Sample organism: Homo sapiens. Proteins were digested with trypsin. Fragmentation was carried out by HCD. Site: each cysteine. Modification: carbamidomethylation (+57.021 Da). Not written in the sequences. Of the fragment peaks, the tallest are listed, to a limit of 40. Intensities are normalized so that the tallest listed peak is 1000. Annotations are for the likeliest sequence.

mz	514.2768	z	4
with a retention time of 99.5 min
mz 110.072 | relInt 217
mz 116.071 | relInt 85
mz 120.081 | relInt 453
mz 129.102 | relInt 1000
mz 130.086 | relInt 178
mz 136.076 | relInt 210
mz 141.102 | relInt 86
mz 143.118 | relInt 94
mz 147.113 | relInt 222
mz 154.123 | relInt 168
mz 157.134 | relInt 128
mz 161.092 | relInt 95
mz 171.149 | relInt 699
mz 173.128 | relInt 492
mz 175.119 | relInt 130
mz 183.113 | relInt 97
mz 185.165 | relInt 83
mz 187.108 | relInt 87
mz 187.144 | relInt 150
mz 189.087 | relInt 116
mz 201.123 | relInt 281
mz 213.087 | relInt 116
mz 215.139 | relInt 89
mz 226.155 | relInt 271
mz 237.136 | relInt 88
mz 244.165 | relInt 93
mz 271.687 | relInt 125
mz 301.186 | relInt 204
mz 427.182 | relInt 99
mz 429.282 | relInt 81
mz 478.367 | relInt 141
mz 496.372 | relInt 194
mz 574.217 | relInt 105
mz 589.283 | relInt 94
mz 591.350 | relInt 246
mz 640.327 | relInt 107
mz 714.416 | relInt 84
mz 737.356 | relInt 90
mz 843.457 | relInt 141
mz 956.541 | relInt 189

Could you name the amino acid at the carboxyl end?
Lysine (K)

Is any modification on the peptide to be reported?
Yes, it carries oxidation on M1.

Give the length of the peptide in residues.
Residues: 19.

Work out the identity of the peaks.
| m/z | ion |
|---|---|
| 147.113 | y1 |
| 244.165 | y2 |
| 301.186 | y3 |
| 429.282 | y4 |
| 271.687 | y5++ |
| 714.416 | y7 |
| 843.457 | y8 |
| 956.541 | y9 |
| 591.350 | y11++ |
| 574.217 | b5 |
| 129.102 | y1-H2O |
| 130.086 | y1-NH3 |
| 226.155 | y2-H2O |
| 427.182 | int. PDVD |
| 640.327 | int. PKIEGD |

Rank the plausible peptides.
M[Oxidation]PDVDISVPKIEGDLKGPK [0.99]